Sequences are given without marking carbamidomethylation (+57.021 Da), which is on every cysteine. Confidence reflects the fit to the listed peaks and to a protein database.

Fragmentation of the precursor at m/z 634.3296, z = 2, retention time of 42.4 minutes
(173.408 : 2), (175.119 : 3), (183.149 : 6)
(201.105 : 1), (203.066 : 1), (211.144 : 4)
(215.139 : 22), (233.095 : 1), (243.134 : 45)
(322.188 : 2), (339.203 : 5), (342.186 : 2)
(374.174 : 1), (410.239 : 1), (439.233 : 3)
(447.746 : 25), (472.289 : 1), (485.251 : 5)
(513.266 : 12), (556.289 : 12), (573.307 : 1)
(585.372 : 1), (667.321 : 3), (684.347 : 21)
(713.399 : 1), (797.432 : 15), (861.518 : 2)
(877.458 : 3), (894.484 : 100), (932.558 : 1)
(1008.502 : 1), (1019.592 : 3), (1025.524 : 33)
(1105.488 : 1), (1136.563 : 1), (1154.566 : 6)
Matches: {"LEMPLQAYFR": 0.99}
Modified residues: none; Precursor error: +1.2 ppm; Share of listed intensity explained: 95%; Backbone bonds with an ion: 9 of 9; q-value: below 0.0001; Protein: FeS cluster assembly protein SufB (sufB, A0A0D8FY05); Protein positions: 195-204; Protein's organism: Ferrimicrobium acidiphilum
Peak labels:
mz,ion
175.119,y1
322.188,y2
485.251,y3
556.289,y4
684.347,y5
797.432,y6
894.484,y7
447.746,y7 2+
1025.524,y8
513.266,y8 2+
1154.566,y9
243.134,b2
374.174,b3
667.321,y5-NH3
877.458,y7-NH3
439.233,y7-NH3 2+
1008.502,y8-NH3
1136.563,y9-H2O
215.139,a2
183.149,internal PL-CO
211.144,internal PL
339.203,internal PLQ
342.186,internal MPL
410.239,internal PLQA
573.307,internal PLQAY
Another precursor seems to contribute: SDVTMVLHLDPATHSAYLLSLPR (4+, m/z 634.84): b2 203.066, y4 472.289, y5 585.372, y7 861.518, y8 932.558, y9 1019.592

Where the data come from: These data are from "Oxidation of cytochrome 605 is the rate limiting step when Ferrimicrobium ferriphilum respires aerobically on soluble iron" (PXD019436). Taxon: Ferrimicrobium acidiphilum DSM 19497. The sample: strain: DSM 19497; material: cells. The digesting enzyme was trypsin. The fragmentation method was HCD, and the measurements were made on Orbitrap Fusion.